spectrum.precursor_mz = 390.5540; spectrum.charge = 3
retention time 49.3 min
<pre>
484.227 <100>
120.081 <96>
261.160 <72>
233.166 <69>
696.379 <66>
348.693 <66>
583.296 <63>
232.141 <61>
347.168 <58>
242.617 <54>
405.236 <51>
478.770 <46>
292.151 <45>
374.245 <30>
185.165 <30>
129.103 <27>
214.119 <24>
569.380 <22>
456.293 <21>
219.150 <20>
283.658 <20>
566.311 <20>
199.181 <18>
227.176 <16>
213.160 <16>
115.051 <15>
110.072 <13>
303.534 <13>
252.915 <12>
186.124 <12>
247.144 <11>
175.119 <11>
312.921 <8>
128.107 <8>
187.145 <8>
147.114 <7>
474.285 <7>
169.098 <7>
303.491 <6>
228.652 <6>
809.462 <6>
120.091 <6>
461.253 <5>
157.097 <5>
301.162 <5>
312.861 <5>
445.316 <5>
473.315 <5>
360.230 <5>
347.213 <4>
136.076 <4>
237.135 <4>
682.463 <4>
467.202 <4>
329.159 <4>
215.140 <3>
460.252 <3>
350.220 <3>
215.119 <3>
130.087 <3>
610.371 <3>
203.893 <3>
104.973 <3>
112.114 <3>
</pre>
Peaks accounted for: 110.072 = immonium H, 115.051 = b2+, 120.081 = immonium F, 129.103 = GV-CO internal, 157.097 = GV internal, 175.119 = y1+, 185.165 = LV-CO internal, 186.124 = a3+, 199.181 = LL-CO internal, 213.160 = LV internal, 214.119 = b3+, 219.150 = VF-CO internal, 227.176 = LL internal, 232.141 = y2+, 233.166 = FL-CO internal, 237.135 = VH internal, 242.617 = y4++, 247.144 = VF internal, 261.160 = FL internal, 292.151 = y5++, 329.159 = y3-H2O+, 347.168 = y3+, 348.693 = y6++, 350.220 = LVH internal, 360.230 = VFL internal, 374.245 = FLL internal, 405.236 = y7++, 467.202 = y4-NH3+, 473.315 = VFLL internal, 478.770 = y8++, 484.227 = y4+, 583.296 = y5+, 696.379 = y6+, 809.462 = y7+
First choice: GGVFLLVHDGR 0.99
Calculated mass: 1168.6353 Da
Bonds covered: 9 of 10
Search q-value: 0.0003
Protein match: Tail sheath protein (DFP98_1047, A0A3D9KGM3)
Observed mass: 1168.640 Da
Order taken from the database: none

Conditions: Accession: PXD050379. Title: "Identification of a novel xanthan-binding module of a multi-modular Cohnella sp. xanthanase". The biological material was derived from Cohnella sp. Sample details: strain: 56 VKM B-36720; genome: JAZDQE000000000; material: culture supernatant (secretome); extract: in-gel tryptic digest. The protease used was trypsin. Instrument and fragmentation method: Q Exactive HF, HCD.